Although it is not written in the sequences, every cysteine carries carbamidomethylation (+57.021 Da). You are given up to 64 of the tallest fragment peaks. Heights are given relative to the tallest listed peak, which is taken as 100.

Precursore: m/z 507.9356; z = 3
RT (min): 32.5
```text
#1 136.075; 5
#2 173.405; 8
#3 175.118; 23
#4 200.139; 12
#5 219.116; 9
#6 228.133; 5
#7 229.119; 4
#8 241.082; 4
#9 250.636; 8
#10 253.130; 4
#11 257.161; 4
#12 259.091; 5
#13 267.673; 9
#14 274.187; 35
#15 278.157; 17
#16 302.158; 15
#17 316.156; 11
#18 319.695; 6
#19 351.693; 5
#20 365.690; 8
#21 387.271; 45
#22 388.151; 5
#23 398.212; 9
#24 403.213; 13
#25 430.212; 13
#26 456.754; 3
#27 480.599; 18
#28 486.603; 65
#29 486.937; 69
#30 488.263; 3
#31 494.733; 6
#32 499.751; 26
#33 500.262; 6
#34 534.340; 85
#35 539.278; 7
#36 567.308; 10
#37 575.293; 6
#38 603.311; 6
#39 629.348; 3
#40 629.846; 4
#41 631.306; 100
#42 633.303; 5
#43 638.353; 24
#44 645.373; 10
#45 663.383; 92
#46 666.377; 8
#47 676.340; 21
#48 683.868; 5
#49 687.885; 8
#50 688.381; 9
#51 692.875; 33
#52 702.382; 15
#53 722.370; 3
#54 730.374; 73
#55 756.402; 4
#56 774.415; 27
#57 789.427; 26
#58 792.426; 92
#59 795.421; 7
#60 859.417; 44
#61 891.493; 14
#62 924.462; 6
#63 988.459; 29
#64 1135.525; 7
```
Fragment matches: 175.118: y1 | 274.187: y2 | 387.271: y3 | 534.340: y4 | 267.673: y4(2+) | 663.383: y5 | 792.426: y6 | 891.493: y7 | 638.353: y10(2+) | 687.885: y11(2+) | 403.213: b3 | 500.262: b4 | 250.636: b4(2+) | 631.306: b5 | 316.156: b5(2+) | 730.374: b6 | 365.690: b6(2+) | 859.417: b7 | 430.212: b7(2+) | 988.459: b8 | 494.733: b8(2+) | 1135.525: b9 | 257.161: y2-NH3 | 645.373: y5-H2O | 774.415: y6-H2O | 629.348: y10-H2O(2+) | 567.308: b5-CH4SO | 666.377: b6-CH4SO | 795.421: b7-CH4SO | 924.462: b8-CH4SO | 219.116: a2 | 603.311: a5 | 702.382: a6 | 486.603: prec-CH4SO(3+) | 229.119: internal VE | 241.082: internal EE-H2O | 259.091: internal EE | 486.937: prec-CH4SO(3+) M+1 | 629.846: y10-H2O(2+) M+1 | 688.381: y11(2+) M+1
Best candidate: M[Oxidation]VRPMVEEFLVR
P(correct): 99%
Bond coverage: 11 of 11; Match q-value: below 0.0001; From protein: Adenosylhomocysteinase (ahcY, A0A0D8FXT6); Protein positions: 316-327; Protein's organism: Ferrimicrobium acidiphilum; Measured neutral mass: 1520.785 Da; Order taken from the database: none
Probable co-eluting peptide: NLLTSHGFK [z=2] - 228.133: b2 | 488.263: y4 | 575.293: y5 | 676.340: y6 | 789.427: y7

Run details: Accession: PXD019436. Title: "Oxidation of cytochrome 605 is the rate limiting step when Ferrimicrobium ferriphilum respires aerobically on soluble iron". The sample originates from Ferrimicrobium acidiphilum DSM 19497. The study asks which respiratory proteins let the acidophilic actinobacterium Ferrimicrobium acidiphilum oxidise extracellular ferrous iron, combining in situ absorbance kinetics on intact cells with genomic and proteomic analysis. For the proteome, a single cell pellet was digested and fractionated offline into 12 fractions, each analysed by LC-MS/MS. Recorded for this sample: strain: DSM 19497; material: cells. Proteins were cut into peptides with trypsin. Setup: Orbitrap Fusion, HCD.